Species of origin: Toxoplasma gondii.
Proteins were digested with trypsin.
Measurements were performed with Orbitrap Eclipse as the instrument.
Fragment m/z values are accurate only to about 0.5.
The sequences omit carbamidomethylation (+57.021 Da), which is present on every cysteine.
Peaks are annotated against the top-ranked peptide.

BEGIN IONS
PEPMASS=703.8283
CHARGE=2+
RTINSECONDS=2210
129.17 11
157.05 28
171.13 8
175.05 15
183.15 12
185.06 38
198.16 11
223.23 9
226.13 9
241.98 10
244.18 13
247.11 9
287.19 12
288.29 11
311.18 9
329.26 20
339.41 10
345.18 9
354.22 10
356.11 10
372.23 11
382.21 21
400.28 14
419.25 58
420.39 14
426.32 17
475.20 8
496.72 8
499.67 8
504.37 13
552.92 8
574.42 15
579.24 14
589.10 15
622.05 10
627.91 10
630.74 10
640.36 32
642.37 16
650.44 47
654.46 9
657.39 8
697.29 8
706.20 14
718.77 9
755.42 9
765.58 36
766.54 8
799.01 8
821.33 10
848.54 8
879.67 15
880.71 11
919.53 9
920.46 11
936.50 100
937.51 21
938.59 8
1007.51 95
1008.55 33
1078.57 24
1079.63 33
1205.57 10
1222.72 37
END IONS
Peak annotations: 175.05 is y1+ | 419.25 is y3+ | 579.24 is y4+ | 650.44 is y5+ | 765.58 is y6+ | 879.67 is y7+ | 936.50 is y8+ | 1007.51 is y9+ | 504.37 is y9++ | 1078.57 is y10+ | 1222.72 is y12+ | 185.06 is b2+ | 241.98 is b3+ | 329.26 is b4+ | 400.28 is b5+ | 642.37 is b8+ | 919.53 is y8-NH3+ | 1205.57 is y12-NH3+ | 311.18 is b4-H2O+ | 382.21 is b5-H2O+ | 372.23 is a5+ | 157.05 is a2+ or y1-H2O+ | 420.39 is y3+ iso1 | 766.54 is y6+ iso1 | 937.51 is y8+ iso1 | 1008.55 is y9+ iso1
Hits:
1) ALGSAAGNDACPFR | confident
Molecular formula: C58H91N19O20S | Calculated mass: 1405.6408 Da | Precursor error: +0.9 ppm | Explained intensity: 62% | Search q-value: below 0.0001 | Organism: Toxoplasma gondii | Measured neutral mass: 1405.642 Da | Residues the ladder does not order: A1-L2, P12-F13